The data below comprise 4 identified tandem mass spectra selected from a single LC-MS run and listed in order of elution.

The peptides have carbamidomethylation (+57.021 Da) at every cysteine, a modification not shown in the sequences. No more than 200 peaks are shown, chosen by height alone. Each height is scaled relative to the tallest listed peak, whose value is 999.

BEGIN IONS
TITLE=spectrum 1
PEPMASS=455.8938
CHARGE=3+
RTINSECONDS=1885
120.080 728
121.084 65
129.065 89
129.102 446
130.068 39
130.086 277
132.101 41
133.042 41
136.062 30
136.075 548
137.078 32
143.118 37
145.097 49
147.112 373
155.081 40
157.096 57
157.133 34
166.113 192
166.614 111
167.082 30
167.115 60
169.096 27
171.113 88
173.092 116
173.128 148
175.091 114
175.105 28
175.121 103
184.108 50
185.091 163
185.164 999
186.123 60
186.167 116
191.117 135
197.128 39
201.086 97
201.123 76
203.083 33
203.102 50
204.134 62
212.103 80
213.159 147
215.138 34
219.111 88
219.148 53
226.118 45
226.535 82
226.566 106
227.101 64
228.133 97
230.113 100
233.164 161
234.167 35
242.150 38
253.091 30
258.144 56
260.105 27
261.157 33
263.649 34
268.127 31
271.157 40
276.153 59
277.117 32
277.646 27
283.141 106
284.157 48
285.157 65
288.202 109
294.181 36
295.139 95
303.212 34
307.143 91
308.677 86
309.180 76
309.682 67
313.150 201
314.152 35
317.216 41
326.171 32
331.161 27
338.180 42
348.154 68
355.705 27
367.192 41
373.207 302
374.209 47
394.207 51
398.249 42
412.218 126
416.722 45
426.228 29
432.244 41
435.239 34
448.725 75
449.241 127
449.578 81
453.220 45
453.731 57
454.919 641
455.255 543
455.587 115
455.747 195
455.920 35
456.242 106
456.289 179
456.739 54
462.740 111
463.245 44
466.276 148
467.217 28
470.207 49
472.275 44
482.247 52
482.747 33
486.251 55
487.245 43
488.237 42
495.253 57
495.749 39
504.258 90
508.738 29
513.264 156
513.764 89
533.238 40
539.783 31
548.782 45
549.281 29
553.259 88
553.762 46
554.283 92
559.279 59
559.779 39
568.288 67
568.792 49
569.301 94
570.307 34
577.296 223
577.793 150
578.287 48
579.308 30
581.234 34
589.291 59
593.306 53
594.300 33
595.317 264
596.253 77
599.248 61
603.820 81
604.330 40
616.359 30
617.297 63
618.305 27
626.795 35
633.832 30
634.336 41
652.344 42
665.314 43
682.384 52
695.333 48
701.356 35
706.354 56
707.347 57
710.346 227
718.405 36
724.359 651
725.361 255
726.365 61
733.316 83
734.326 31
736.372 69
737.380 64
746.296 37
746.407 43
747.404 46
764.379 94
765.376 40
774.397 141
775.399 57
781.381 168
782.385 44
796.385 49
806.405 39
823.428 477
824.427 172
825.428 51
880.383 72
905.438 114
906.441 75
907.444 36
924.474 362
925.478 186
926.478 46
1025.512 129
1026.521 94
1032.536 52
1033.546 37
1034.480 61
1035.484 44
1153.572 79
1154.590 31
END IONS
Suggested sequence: IFAEMGKTDPEK
Estimated probability: 99%
PTMs: none; Molecular formula: C60H96N14O20S; Explained intensity: 17%; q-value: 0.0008
Peak annotations: 120.08 -> imm F, 129.10 -> y1-H2O, 147.11 -> y1, 373.21 -> y3, 130.09 -> y1-NH3, 233.16 -> a2, 774.40 -> y7, 905.44 -> y8, 553.26 -> y10^2+, 906.44 -> y8 iso1, 121.08 -> imm F iso1, 1034.48 -> y9, 276.15 -> y2, 775.40 -> y7 iso1, 258.14 -> y2-H2O, 374.21 -> y3 iso1, 553.76 -> y10^2+ iso1, 453.22 -> y8^2+, 1035.48 -> y9 iso1, 488.24 -> y4, 907.44 -> y8 iso2, 234.17 -> a2 iso1, 626.80 -> y11^2+, 261.16 -> b2, 508.74 -> y9-H2O^2+
Likely co-fragmented peptide: VIGATTVEEYRK (3+, m/z 455.92): 213.16 -> b2, 303.21 -> y2, 466.28 -> y3, 595.32 -> y4, 724.36 -> y5, 823.43 -> y6, 924.47 -> y7

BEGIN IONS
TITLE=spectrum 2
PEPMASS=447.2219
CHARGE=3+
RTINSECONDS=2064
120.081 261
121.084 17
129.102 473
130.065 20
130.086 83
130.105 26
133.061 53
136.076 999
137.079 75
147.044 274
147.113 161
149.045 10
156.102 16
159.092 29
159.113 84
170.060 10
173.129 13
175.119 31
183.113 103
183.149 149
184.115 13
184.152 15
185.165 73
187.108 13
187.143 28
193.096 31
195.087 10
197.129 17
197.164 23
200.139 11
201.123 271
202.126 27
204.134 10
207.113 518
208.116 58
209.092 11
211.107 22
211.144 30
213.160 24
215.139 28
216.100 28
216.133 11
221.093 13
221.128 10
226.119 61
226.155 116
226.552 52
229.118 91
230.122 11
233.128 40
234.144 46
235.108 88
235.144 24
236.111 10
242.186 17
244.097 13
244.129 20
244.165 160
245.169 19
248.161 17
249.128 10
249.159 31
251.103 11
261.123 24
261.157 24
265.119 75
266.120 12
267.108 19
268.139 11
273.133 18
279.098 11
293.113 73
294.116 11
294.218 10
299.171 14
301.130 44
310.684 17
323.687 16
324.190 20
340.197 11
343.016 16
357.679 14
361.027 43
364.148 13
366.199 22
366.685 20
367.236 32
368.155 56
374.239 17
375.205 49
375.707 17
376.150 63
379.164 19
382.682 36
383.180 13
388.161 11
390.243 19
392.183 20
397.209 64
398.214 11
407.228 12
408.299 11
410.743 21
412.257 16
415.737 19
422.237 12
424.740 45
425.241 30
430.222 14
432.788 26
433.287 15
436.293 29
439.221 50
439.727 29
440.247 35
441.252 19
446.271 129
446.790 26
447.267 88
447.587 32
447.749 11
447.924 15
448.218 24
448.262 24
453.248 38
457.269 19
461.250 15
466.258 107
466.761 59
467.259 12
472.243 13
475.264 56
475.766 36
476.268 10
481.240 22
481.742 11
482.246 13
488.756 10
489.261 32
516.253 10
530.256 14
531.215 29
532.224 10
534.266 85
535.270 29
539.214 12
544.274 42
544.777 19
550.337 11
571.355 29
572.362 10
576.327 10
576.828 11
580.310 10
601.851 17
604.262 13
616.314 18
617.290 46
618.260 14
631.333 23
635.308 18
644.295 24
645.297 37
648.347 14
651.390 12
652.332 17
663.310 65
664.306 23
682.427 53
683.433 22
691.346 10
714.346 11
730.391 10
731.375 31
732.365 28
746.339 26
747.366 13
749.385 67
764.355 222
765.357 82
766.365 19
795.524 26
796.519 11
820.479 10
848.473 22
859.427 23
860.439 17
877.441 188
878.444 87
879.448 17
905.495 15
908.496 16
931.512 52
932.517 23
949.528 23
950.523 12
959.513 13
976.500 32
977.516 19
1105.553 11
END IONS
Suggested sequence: AYEVLTEHYSK
Estimated probability: 99%
PTMs: none; Molecular formula: C61H90N14O20; Explained intensity: 43%; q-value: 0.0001
Peak annotations: 136.08 -> imm Y, 207.11 -> a2, 129.10 -> y1-H2O, 764.36 -> y6, 877.44 -> y7, 147.11 -> y1, 235.11 -> b2, 878.44 -> y7 iso1, 534.27 -> y4, 130.09 -> y1-NH3, 765.36 -> y6 iso1, 137.08 -> imm Y iso1, 663.31 -> y5, 397.21 -> y3, 208.12 -> a2 iso1, 368.16 -> int TEH, 439.22 -> y7^2+, 234.14 -> y2, 544.27 -> y9-H2O^2+, 645.30 -> y5-H2O, 382.68 -> y6^2+, 976.50 -> y8, 535.27 -> y4 iso1, 531.22 -> int TEHY, 130.11 -> y1-H2O iso1, 746.34 -> y6-H2O, 859.43 -> y7-H2O, 481.24 -> int LTEH, 392.18 -> int YEV, 544.78 -> y9-H2O^2+ iso1, 766.37 -> y6 iso2, 879.45 -> y7 iso2, 430.22 -> y7-H2O^2+, 383.18 -> y6^2+ iso1, 364.15 -> b3, 482.25 -> int LTEH iso1, 1105.55 -> y9, 216.13 -> y2-H2O, 388.16 -> int HYS, 398.21 -> y3 iso1, 488.76 -> y8^2+, 516.25 -> y4-H2O, 236.11 -> b2 iso1

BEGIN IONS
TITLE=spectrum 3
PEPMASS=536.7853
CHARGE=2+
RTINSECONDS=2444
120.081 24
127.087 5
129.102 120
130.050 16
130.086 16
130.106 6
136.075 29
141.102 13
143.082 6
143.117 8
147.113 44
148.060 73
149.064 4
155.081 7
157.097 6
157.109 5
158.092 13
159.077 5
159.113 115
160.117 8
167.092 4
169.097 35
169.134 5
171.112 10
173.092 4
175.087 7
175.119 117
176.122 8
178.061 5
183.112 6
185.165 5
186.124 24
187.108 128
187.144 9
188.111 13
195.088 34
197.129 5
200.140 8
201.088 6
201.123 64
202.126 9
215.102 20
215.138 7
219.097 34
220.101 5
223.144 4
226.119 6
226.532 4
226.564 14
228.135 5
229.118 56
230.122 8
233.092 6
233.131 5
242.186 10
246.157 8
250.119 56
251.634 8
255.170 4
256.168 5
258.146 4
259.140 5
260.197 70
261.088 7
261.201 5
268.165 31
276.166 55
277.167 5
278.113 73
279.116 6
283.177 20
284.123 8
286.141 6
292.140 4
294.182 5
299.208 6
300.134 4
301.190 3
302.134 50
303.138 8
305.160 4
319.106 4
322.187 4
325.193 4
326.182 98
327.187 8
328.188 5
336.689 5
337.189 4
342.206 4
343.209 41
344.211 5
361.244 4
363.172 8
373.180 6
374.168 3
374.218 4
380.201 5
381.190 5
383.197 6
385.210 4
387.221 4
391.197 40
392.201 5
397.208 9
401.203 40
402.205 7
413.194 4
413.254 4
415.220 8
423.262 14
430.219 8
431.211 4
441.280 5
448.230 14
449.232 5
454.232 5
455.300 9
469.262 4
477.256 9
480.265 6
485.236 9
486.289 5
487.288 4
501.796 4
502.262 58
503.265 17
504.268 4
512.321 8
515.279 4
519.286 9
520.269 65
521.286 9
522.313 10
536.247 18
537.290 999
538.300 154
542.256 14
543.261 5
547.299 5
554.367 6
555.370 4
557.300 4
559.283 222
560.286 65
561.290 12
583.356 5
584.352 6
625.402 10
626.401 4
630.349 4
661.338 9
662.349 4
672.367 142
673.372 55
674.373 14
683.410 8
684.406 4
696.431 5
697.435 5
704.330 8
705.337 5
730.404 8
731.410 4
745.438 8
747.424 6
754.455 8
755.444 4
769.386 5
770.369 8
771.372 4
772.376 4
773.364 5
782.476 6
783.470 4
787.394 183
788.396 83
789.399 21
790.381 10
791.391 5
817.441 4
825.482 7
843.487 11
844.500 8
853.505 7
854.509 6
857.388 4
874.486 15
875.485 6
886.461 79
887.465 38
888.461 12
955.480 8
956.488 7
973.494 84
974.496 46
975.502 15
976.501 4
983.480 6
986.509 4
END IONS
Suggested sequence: VSVDIGPETR
Estimated probability: 99%
PTMs: none; Molecular formula: C45H77N13O17; Explained intensity: 43%; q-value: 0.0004
Peak annotations: 559.28 -> y5, 787.39 -> y7, 672.37 -> y6, 187.11 -> b2, 175.12 -> y1, 159.11 -> a2, 973.49 -> y9, 788.40 -> y7 iso1, 886.46 -> y8, 560.29 -> y5 iso1, 201.12 -> int DI-CO, 502.26 -> y4, 229.12 -> int DI, 673.37 -> y6 iso1, 276.17 -> y2, 302.13 -> int SVD, 974.50 -> y9 iso1, 401.20 -> b4, 887.47 -> y8 iso1, 169.10 -> b2-H2O, 268.17 -> b3-H2O, 789.40 -> y7 iso2, 215.10 -> int VD, 503.27 -> y4 iso1, 975.50 -> y9 iso2, 542.26 -> y5-NH3, 674.37 -> y6 iso2, 188.11 -> b2 iso1, 158.09 -> y1-NH3, 561.29 -> y5 iso2, 888.46 -> y8 iso2, 171.11 -> int IG, 485.24 -> y4-NH3, 397.21 -> int IGPE, 202.13 -> int DI-CO iso1, 415.22 -> int SVDI, 160.12 -> a2 iso1, 303.14 -> int SVD iso1, 955.48 -> y9-H2O, 143.12 -> int IG-CO, 230.12 -> int DI iso1, 770.37 -> y7-NH3, 176.12 -> y1 iso1, 284.12 -> int GPE, 402.21 -> b4 iso1, 956.49 -> y9-H2O iso1, 155.08 -> int GP, 286.14 -> int DIG, 543.26 -> y5-NH3 iso1, 277.17 -> y2 iso1, 328.19 -> int VDI, 336.69 -> y6^2+, 769.39 -> y7-H2O, 259.14 -> y2-NH3, 127.09 -> int GP-CO, 157.11 -> y1-H2O, 976.50 -> y9 iso3, 504.27 -> y4 iso2, 771.37 -> y7-NH3 iso1, 385.21 -> int VDIG, 337.19 -> y6^2+ iso1

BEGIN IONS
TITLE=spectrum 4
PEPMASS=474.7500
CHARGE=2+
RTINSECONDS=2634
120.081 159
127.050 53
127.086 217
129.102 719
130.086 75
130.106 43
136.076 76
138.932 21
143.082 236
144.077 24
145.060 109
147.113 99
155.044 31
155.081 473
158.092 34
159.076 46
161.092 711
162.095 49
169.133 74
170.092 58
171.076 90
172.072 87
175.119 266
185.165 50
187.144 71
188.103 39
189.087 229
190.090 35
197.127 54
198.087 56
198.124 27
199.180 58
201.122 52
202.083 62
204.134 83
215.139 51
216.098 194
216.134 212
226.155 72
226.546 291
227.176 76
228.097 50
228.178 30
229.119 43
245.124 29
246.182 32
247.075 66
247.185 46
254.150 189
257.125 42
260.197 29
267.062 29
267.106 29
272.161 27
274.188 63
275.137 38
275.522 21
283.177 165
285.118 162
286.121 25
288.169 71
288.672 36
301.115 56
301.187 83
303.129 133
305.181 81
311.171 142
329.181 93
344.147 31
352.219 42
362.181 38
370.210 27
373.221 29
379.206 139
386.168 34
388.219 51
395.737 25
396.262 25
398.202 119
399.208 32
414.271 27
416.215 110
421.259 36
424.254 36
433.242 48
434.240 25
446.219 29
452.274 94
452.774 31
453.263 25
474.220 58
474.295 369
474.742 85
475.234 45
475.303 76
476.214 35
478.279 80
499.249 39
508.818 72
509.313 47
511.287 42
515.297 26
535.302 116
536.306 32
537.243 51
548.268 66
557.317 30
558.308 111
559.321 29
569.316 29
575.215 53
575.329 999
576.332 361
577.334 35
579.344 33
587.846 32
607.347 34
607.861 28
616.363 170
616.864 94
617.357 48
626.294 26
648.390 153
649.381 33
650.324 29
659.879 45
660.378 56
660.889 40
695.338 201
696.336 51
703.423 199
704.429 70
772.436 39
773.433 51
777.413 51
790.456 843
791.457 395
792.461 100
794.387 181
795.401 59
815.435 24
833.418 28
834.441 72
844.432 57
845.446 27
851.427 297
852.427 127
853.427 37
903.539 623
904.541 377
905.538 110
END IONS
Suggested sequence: NGELNFVR
Estimated probability: 90%
PTMs: none; Molecular formula: C41H65N13O13; Explained intensity: 7%; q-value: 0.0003
Peak annotations: 175.12 -> y1, 120.08 -> imm F, 648.39 -> y5, 535.30 -> y4, 172.07 -> b2, 834.44 -> y7, 274.19 -> y2, 301.12 -> b3, 777.41 -> y6, 421.26 -> y3, 158.09 -> y1-NH3, 536.31 -> y4 iso1, 155.04 -> b2-NH3, 144.08 -> a2
Likely co-fragmented peptide: TSGGTILSKPVGFR (3+, m/z 473.94): 189.09 -> b2, 303.13 -> b4, 478.28 -> y4, 575.33 -> y5, 703.42 -> y6, 790.46 -> y7, 903.54 -> y8

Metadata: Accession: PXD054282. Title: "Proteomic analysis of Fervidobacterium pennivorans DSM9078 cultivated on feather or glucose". Biological source: Fervidobacterium pennivorans DSM 9078. Conditions of this sample: strain: DSM 9078; genome: CP003260. Digestion protease: trypsin. Mass spectrometer used: Orbitrap Exploris 480.